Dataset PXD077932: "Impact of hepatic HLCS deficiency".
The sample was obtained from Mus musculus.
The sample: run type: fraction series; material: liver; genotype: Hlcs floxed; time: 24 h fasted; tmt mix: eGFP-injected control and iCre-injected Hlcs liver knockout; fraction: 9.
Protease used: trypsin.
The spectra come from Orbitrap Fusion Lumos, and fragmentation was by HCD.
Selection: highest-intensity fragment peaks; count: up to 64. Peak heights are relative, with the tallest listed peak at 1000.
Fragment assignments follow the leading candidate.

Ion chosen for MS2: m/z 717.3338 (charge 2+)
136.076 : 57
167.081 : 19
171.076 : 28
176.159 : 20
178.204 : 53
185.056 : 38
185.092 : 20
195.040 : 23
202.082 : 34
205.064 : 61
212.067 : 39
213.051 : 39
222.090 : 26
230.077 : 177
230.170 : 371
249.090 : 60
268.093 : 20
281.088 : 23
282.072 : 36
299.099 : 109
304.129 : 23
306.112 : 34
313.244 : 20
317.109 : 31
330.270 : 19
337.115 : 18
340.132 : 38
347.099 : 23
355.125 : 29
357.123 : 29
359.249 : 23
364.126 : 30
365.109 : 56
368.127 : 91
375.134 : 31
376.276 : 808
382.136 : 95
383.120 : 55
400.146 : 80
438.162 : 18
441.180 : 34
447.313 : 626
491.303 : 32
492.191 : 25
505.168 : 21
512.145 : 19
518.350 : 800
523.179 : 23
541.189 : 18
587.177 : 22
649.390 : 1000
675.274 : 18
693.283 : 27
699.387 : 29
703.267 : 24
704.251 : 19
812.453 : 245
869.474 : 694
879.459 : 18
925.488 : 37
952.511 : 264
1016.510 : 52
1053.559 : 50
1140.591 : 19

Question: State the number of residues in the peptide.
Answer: Number of residues: 11.

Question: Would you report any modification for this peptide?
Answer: Yes. The peptide carries the following: oxidation on M5 and a TMT 6/10/11-plex tag on K11.

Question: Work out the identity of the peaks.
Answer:
y1 +K[TMT6plex] 376.276
y2 +A 447.313
y3 +A 518.350
y4 +M 649.390
y5 +Y 812.453
y6 +G 869.474
y7 +M[Oxidation] 1016.510
b2 +DN 230.077
b3 +S 317.109
y1-17 359.249
y7-64 952.511
y8-64 1053.559
y9-64 1140.591
b2-18 212.067
b2-17 213.051
b3-18 299.099
b4-18 400.146
a2 202.082
int(M[Oxidation]G) 205.064
int(TM[Oxidation]) 249.090
int(TM[Oxidation]G) 306.112
int(M[Oxidation]GY) 368.127
immonium Y 136.076
intact tag 230.170

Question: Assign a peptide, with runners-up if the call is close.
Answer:
1. DNSTM[Oxidation]GYMAAK[TMT6plex] (0.99)

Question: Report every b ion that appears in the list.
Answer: b2 and b3.

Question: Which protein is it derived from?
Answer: Heat shock protein HSP 90-alpha (Hsp90aa1, P07901), residues 622 to 632.